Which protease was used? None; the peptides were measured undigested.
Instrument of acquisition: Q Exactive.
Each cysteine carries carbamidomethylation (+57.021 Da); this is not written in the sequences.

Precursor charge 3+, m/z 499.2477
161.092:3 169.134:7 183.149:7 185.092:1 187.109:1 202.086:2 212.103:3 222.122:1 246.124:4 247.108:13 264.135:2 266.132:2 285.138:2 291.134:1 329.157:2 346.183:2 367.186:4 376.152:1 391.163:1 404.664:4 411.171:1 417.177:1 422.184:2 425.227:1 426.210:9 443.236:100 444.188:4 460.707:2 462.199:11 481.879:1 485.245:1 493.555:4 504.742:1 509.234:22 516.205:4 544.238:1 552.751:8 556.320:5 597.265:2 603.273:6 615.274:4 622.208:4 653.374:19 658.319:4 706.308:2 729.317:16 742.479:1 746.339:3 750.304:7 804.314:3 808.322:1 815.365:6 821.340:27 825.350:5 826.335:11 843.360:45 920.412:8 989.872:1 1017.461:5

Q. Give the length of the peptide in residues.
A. The peptide is 13 residues long.

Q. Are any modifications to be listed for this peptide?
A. No, none.

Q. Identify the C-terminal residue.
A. Glycine [G].

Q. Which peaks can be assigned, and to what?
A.
212.103 → int. NP
222.122 → y4²⁺
329.157 → y3-NH3
346.183 → y3
422.184 → b7²⁺
425.227 → y4-H2O
426.210 → y4-NH3
443.236 → y4
462.199 → b8-NH3²⁺
485.245 → int. RDVN
516.205 → b4
556.320 → y5
597.265 → b5-H2O
615.274 → b5
653.374 → y6
729.317 → b6
815.365 → a7
825.350 → b7-H2O
826.335 → b7-NH3
843.360 → b7

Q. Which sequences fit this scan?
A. EDRDVNNPLPNRG, probability 99%

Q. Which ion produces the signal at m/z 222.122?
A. m/z 222.122, ion y4²⁺, the last 4 residues (PNRG), charge 2+.

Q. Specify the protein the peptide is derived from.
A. N-acetylgalactosaminyltransferase 7 (Galnt7, Q80VA0, Mus musculus), residues 43 to 55.

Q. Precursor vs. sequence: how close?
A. m/z calculated: 499.2464. Resulting error: +2.5 ppm.